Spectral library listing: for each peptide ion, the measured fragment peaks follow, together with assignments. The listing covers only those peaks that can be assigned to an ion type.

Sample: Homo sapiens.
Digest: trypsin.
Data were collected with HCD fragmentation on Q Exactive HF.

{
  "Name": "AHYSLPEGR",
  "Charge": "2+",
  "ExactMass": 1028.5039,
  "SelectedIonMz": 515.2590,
  "peak_list": [[110.072, 0.81, "immonium H"], [175.119, 0.17, "y(1)"], [181.108, 0.13, "a(2)"], [209.103, 1.00, "b(2)"], [232.141, 0.35, "y(2)"], [372.167, 0.11, "b(3)"], [458.234, 0.16, "y(4)"], [658.353, 0.23, "y(6)"], [821.416, 0.79, "y(7)"]]
}
How sure: 0.99